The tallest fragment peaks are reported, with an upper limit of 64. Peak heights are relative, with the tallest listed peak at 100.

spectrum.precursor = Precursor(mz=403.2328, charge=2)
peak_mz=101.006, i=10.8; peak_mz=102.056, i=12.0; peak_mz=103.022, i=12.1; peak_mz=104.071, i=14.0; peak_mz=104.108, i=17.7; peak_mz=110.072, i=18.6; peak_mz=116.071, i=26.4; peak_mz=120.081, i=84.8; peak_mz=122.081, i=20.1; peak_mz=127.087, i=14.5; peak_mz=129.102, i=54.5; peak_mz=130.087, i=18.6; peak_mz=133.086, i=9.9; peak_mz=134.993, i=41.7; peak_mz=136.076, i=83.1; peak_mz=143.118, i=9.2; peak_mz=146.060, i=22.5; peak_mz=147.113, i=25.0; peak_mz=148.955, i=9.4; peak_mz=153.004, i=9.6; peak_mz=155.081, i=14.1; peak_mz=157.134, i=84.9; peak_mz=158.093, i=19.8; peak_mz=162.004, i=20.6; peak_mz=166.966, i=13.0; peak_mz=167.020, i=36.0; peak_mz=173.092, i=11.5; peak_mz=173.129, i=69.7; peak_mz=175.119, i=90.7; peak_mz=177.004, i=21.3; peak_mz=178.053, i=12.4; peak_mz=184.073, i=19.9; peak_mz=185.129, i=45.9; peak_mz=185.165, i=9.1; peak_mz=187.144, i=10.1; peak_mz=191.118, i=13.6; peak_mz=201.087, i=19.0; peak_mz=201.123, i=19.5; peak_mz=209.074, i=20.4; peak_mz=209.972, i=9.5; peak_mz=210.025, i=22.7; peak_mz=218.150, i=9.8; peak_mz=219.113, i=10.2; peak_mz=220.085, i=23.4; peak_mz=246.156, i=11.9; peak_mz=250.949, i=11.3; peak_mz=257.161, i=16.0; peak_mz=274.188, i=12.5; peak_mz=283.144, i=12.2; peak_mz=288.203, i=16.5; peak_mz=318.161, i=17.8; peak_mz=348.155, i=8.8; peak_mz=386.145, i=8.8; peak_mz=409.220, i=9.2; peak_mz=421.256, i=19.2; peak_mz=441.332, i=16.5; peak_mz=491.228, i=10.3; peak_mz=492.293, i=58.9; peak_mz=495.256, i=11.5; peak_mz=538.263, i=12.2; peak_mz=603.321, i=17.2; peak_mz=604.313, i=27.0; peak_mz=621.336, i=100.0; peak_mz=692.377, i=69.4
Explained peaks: 102.056: imm(E); 120.081: imm(F); 157.134: a2; 158.093: y1-NH3; 173.092: internal AE-CO; 175.119: y1; 185.129: b2; 191.118: internal AF-CO; 201.087: internal AE; 219.113: internal AF; 257.161: y2-NH3; 274.188: y2; 348.155: internal EAF; 421.256: y3; 492.293: y4; 603.321: y5-H2O; 604.313: y5-NH3; 621.336: y5; 692.377: y6
Peptide: LAEAFVR - very high
Modifications: none
Elemental formula: C37H60N10O10
Calculated monoisotopic mass: 804.4494 Da
Bonds covered: 6 of 6
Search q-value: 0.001
Measured neutral mass: 804.451 Da

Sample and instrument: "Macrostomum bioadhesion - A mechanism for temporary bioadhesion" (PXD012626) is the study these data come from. Organism of origin: Macrostomum lignano. Recorded for this sample: strain: DV1. Proteins were digested with trypsin. Measured on Q Exactive (HCD).